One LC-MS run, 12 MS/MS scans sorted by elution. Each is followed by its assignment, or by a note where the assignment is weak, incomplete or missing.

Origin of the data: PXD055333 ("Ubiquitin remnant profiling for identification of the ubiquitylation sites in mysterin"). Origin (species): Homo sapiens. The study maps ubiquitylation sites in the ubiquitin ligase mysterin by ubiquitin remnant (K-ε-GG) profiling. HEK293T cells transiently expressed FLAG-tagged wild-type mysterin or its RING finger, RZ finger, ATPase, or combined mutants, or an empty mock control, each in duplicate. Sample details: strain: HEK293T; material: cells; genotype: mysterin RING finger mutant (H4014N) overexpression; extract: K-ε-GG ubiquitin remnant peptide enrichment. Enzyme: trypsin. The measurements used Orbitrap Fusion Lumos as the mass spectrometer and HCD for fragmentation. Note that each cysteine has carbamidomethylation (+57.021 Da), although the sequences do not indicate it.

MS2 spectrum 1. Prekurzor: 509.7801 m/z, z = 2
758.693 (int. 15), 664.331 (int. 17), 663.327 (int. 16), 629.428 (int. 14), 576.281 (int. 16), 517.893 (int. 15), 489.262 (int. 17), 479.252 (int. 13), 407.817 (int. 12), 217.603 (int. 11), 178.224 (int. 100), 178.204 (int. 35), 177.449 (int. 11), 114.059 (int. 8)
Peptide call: K(+114.04)ISSPTGSK
Confidence in the match: 0.90
Theoretical neutral mass: 1017.5455 Da
Explained intensity: 11%
Bond coverage: 2 of 8
Order not fixed by the main ion series: K1-I2, P5-K9
Peak assignments: 489.262 = y5; 663.327 = y7

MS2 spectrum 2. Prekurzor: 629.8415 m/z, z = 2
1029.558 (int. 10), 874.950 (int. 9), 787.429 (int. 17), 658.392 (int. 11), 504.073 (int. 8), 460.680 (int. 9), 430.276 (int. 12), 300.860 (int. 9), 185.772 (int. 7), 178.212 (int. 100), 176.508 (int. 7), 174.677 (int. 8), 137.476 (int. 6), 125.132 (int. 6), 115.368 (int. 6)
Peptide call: GATK(+114.04)ELDGVVR
Confidence in the match: 0.90
Theoretical neutral mass: 1257.6677 Da
Explained intensity: 22%
Bond coverage: 4 of 10
Order not fixed by the main ion series: G1-T3, L6-D7, G8-R11
Peak assignments: 787.429 = y7; 430.276 = y4; 658.392 = y6; 1029.558 = y8

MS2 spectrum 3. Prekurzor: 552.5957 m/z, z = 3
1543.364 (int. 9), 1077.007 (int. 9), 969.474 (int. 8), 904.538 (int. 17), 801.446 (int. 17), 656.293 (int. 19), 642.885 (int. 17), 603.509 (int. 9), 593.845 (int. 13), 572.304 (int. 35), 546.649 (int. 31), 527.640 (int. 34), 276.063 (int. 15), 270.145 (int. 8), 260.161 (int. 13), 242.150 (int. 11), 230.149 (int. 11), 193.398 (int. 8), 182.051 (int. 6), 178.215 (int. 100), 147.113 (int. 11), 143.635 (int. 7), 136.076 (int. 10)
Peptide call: DCLINAAK(+114.04)TSM(+15.99)SSK
Confidence in the match: 0.90
Theoretical neutral mass: 1654.7655 Da
Explained intensity: 13%
Bond coverage: 4 of 13
Order not fixed by the main ion series: D1-C2, L3-A6, A7-K8, T9-S13
Peak assignments: 656.293 = y6; 276.063 = b2; 147.113 = y1; 969.474 = y8

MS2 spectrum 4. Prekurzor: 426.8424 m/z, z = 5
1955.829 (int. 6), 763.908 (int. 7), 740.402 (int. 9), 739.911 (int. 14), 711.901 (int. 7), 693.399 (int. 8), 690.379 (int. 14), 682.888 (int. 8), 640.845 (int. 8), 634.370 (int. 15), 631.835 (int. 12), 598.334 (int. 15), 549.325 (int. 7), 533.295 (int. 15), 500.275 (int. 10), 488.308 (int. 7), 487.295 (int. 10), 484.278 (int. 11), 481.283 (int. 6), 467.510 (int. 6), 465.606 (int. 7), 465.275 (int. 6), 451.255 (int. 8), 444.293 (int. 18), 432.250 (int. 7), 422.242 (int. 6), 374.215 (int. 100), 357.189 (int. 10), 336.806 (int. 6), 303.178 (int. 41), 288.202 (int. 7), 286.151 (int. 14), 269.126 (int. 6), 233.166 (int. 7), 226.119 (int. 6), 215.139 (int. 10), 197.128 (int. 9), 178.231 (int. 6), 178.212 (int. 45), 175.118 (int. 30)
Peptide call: ELEKK(+114.04)FSGKHVVFIAQR
Confidence in the match: 0.45
Alternative assignments: ELEK(+114.04)KFSGKHVVFIAQR (prob. 0.25); ELEKKFSGK(+114.04)HVVFIAQR (prob. 0.20)
Peak assignments for the leading candidate: 374.215 = y3; 303.178 = y2; 175.118 = y1; 634.370 = y5; 739.911 = b12-H2O++; 286.151 = y2-NH3; 690.379 = b11-H2O++; 487.295 = y4; 215.139 = a2; 357.189 = y3-NH3; 500.275 = b4; 740.402 = b12-NH3++; 640.845 = b10-H2O++; 549.325 = y9++

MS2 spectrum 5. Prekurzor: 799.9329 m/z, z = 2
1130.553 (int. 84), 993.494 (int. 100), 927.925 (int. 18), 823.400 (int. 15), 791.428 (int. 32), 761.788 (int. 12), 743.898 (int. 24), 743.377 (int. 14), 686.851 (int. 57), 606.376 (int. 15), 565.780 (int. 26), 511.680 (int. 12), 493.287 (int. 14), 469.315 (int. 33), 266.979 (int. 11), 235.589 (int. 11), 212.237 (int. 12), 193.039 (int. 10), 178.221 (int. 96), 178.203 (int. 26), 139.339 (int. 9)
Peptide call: ILK(+114.04)HGINCFINR
Confidence in the match: 0.90
Theoretical neutral mass: 1597.8511 Da
Explained intensity: 60%
Bond coverage: 4 of 11
Order not fixed by the main ion series: G5-I6, N7-R12
Peak assignments: 993.494 = y8; 1130.553 = y9; 686.851 = y10++; 469.315 = b3; 791.428 = p-NH3++; 565.780 = y9++; 823.400 = y6; 606.376 = b4; 493.287 = int LK(+114.04)H

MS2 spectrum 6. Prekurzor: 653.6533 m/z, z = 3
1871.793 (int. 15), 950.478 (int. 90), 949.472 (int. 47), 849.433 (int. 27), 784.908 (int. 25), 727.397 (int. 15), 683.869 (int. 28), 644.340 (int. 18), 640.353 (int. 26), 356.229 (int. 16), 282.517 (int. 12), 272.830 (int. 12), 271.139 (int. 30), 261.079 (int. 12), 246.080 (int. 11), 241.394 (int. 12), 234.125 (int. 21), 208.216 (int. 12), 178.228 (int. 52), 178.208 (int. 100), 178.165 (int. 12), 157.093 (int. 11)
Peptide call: NFEDSSPETLEAHKIK(+114.04)
Confidence in the match: 0.50
Alternative assignments: NFEDSSPETLEAHK(+114.04)IK (prob. 0.40)
Peak assignments for the leading candidate: 683.869 = y11++; 849.433 = y14++; 640.353 = y10++; 784.908 = y13++; 234.125 = a2; 727.397 = y12++

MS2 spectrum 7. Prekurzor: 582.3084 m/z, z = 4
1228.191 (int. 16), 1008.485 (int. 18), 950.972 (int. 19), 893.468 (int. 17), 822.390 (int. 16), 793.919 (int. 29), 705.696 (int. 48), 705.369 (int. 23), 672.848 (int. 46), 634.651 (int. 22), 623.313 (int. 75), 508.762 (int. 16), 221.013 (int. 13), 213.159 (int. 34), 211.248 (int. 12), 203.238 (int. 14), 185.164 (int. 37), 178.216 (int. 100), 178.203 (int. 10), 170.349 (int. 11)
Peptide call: VLVNDAQK(+114.04)VTEGQQERLER
Confidence in the match: 0.90
Theoretical neutral mass: 2325.2037 Da
Explained intensity: 49%
Bond coverage: 6 of 18
Order not fixed by the main ion series: V1-L2, V3-N4, A6-Q7, T10-R19
Peak assignments: 623.313 = y10++; 672.848 = y11++; 185.164 = a2; 213.159 = b2; 793.919 = y12++; 705.369 = y17+++; 950.972 = y15++; 893.468 = y14++

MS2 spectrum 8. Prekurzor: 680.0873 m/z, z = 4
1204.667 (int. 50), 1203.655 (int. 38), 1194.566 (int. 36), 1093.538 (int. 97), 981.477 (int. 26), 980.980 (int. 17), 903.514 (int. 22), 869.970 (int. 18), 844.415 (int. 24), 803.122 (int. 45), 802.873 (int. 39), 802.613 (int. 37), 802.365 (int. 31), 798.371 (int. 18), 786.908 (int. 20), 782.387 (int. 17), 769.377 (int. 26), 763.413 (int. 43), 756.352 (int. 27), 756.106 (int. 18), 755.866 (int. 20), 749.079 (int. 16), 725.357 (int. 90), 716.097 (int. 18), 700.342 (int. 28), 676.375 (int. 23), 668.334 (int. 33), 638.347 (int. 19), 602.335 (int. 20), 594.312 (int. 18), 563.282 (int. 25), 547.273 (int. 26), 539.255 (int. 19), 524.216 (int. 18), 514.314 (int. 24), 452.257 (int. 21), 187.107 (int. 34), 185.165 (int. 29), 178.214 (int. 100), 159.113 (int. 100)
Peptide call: SPHQLLSPSSFSPSATPSQK(+114.04)YNSR
Confidence in the match: 0.90
Theoretical neutral mass: 2716.3205 Da
Explained intensity: 25%
Bond coverage: 6 of 23
Order not fixed by the main ion series: S1-L6, P8-S12, P13-A15, P17-K20, Y21-R24
Peak assignments: 1093.538 = y8; 725.357 = y12++; 763.413 = b7; 1194.566 = y9; 547.273 = y8++; 676.375 = b6; 539.255 = y4

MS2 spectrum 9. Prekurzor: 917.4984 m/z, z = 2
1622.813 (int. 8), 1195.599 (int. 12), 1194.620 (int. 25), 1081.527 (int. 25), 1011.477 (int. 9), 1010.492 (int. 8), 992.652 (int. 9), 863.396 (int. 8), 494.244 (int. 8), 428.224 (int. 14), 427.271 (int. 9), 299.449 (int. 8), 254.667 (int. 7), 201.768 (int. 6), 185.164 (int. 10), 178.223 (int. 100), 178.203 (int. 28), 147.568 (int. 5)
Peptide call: IVNAK(+114.04)IACLDFSLQK
Confidence in the match: 0.60
Alternative assignments: none of these (prob. 0.40)
Peak assignments: 1194.620 = y10; 1081.527 = y9; 428.224 = int NAK(+114.04); 1195.599 = b10-NH3; 185.164 = a2; 1010.492 = y8

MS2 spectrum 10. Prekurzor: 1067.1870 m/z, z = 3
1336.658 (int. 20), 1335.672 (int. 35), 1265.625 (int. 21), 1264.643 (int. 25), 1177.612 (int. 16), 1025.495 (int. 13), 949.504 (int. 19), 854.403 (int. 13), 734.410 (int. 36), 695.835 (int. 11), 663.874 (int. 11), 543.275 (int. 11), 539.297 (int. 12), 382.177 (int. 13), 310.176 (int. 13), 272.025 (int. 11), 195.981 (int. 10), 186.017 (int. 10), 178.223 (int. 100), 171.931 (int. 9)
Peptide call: TPDGQGLSTYK(+114.04)ELCSLASDLSQPDLVYK
Confidence in the match: 0.60
Alternative assignments: none of these (prob. 0.40)
Peak assignments: 734.410 = y6; 1335.672 = y12; 1264.643 = y11; 949.504 = y8; 1177.612 = y10; 310.176 = y2

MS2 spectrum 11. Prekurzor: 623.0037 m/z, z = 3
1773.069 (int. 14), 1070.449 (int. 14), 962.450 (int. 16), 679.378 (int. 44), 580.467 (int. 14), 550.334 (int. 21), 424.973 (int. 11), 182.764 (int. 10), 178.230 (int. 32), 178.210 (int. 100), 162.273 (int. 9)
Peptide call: TK(+114.04)QDFIDLIEVIYR
Confidence in the match: 0.60
Alternative assignments: none of these (prob. 0.40)
Peak assignments: 679.378 = y5; 550.334 = y4; 962.450 = b7

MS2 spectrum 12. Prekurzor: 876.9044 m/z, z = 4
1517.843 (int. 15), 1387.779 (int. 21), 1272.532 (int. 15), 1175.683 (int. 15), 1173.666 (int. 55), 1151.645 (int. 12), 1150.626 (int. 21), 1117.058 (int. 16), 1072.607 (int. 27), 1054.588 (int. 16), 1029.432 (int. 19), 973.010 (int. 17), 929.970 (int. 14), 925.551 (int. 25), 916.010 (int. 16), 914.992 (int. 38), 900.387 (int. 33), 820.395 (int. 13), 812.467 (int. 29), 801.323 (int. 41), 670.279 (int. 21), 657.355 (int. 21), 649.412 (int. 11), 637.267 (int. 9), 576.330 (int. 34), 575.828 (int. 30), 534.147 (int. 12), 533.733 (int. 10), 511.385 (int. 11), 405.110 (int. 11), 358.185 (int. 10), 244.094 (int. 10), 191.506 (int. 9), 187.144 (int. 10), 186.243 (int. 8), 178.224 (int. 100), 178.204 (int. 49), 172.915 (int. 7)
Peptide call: LGHMACMVENECEDPSQETITFLYK(+114.04)FIK
Confidence in the match: 0.90
Theoretical neutral mass: 3503.5870 Da
Explained intensity: 46%
Bond coverage: 12 of 27
Order not fixed by the main ion series: L1-C6, N10-E11, C12-D14, P15-E18, T19-I20, K25-K28
Peak assignments: 1173.666 = y8; 801.323 = b7; 914.992 = y14++; 900.387 = b8; 812.467 = y5; 1072.607 = y7; 925.551 = y6; 670.279 = b6; 1387.779 = y10; 1029.432 = b9; 1117.058 = y17++; 1272.532 = b11; 534.147 = int ECED; 405.110 = int CED; 649.412 = y4; 244.094 = int EN